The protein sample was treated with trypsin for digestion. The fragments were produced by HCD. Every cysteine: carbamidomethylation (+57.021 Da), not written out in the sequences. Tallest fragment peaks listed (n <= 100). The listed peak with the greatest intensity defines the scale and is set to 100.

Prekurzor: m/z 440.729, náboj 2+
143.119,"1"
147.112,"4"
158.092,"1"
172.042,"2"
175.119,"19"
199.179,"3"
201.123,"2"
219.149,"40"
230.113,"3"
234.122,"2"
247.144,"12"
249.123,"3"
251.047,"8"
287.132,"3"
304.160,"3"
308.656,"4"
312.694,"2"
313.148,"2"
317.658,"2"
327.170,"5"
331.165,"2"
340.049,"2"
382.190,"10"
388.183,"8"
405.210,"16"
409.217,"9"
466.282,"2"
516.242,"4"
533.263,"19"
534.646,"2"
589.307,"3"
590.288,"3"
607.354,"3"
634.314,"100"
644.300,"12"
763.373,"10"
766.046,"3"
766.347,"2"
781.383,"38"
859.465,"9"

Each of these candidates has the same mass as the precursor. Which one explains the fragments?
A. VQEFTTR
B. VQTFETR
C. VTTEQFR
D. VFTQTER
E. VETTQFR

Candidate D. In terms of matched b and y ions, the counts are 3 for A, 4 for B, 3 for C, 8 for D and 2 for E.

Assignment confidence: 0.99
Explained peaks: 158.092 y1-NH3 | 175.119 y1 | 219.149 a2 | 230.113 internal TQ | 247.144 b2 | 249.123 internal FT | 287.132 y2-NH3 | 304.160 y2 | 308.656 y5-H2O(2+) | 317.658 y5(2+) | 382.190 y6-H2O(2+) | 388.183 y3-NH3 | 405.210 y3 | 516.242 y4-NH3 | 533.263 y4 | 634.314 y5 | 763.373 y6-H2O | 781.383 y6